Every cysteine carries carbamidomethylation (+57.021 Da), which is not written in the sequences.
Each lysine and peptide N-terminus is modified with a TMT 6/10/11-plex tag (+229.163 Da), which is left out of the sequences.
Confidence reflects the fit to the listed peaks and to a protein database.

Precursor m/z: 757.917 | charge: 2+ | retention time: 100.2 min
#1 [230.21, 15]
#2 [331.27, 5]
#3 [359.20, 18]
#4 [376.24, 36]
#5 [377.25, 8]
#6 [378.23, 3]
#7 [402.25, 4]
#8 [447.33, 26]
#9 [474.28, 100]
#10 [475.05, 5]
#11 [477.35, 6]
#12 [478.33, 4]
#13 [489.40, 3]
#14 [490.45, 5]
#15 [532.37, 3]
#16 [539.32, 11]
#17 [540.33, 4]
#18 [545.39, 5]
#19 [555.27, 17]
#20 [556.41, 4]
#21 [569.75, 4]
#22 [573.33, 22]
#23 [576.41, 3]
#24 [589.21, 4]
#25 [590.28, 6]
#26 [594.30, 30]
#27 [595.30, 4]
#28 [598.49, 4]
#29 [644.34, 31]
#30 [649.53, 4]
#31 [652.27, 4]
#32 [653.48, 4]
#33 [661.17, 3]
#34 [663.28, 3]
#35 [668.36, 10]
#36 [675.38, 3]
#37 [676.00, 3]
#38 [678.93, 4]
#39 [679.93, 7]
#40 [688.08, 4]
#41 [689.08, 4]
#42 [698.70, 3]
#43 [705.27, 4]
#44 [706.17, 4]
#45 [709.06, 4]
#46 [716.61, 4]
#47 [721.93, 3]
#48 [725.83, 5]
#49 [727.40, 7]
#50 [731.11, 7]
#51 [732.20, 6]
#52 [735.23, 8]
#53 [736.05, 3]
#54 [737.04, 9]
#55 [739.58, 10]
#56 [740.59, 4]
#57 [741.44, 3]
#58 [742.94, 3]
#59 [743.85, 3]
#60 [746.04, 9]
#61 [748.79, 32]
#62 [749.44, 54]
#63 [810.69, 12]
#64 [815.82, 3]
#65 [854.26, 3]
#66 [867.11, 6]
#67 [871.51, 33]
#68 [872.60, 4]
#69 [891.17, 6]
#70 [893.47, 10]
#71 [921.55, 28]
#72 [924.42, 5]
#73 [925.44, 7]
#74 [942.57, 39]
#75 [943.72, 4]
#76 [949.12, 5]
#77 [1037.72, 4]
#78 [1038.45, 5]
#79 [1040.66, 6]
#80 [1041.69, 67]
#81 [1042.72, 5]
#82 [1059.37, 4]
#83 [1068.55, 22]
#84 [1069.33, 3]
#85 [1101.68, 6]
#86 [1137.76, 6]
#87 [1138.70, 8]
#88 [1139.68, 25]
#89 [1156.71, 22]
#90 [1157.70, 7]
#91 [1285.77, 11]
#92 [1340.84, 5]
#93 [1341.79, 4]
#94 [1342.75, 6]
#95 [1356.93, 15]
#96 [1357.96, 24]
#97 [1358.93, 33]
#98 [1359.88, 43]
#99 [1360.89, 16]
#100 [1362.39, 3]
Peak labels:
mz,ion
376.24,y1
447.33,y2
594.30,y3
871.51,y5
942.57,y6
1041.69,y7
1156.71,y8
359.20,b1
474.28,b2
573.33,b3
644.34,b4
921.55,b6
1068.55,b7
1139.68,b8
576.41,y3-18
1138.70,y8-18
555.27,b3-18
331.27,a1
545.39,a3
893.47,a6
748.79,precursor-18^2+
377.25,y1 isotope
556.41,b3-18 isotope
595.30,y3 isotope
872.60,y5 isotope
943.72,y6 isotope
1042.72,y7 isotope
1157.70,y8 isotope
Candidate: EDVANYFAK (0.99)
Mods: only the fixed ones
Intensity explained: 54%
Bond coverage: 7 of 8
Protein: Delta-1-pyrroline-5-carboxylate dehydrogenase 12A1 (PAPYR_7217, A0ABQ8UDH5)
Precursor neutral mass: 1513.819 Da
Residues whose order the peaks leave open: N5-Y6

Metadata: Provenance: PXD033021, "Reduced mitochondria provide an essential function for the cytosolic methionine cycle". Derived from Paratrimastix pyriformis. Conditions of this sample: material: cells; tmt channels: differential centrifugation subcellular fractions (LOPIT). Proteolysis was carried out with trypsin. MS instrument: Orbitrap Fusion | fragmentation: CID. Fragment masses are of low resolution, good to about 0.5 m/z.